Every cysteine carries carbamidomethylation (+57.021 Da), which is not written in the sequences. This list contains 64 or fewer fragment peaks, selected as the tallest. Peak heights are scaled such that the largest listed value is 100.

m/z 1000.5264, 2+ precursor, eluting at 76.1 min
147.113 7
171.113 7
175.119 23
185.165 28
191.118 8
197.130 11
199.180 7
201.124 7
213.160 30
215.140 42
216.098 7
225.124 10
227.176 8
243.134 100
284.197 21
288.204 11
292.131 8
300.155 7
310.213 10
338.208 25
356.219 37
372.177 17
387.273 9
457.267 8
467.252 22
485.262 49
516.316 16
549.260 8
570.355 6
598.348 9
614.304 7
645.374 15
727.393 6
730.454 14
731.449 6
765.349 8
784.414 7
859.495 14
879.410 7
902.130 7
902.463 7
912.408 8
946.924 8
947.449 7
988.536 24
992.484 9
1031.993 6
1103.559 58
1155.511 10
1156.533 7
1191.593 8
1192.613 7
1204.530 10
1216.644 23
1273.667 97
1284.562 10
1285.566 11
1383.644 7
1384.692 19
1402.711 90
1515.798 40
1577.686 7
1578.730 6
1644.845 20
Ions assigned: y1 = 175.119, y2 = 288.204, y3 = 387.273, y4 = 516.316, y6 = 730.454, y7 = 859.495, y8 = 988.536, y9 = 1103.559, y10 = 1216.644, y11 = 1273.667, y12 = 1402.711, y13 = 1515.798, y14 = 1644.845, b2 = 243.134, b3 = 356.219, b4 = 485.262, b5 = 598.348, b6 = 727.393, b7 = 784.414, y12-H2O = 1384.692, b2-H2O = 225.124, b3-H2O = 338.208, b4-H2O = 467.252, a2 = 215.140, a4 = 457.267, a5 = 570.355, internal GL = 171.113, internal VL-CO = 185.165, internal LL-CO = 199.180, internal VL = 213.160, internal LL = 227.176, internal IEG = 300.155, internal EIE = 372.177, y6 M+1 = 731.449
Peptide candidates:
- ELLEIEGLDEETIEVLR [confident]
Modifications: none | Monoisotopic mass: 1999.0361 Da | Matched intensity: 78% | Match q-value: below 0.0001 | From protein: Transcription termination/antitermination protein NusA (nusA, A0A6L9JKR9) | Neutral mass: 1999.038 Da | Stretches of unproven order: E1-L2, T12-I13

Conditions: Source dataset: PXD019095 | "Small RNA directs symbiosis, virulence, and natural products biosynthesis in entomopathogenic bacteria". Derived from Photorhabdus laumondii. Proteolysis was carried out with trypsin. Recorded on Q Exactive.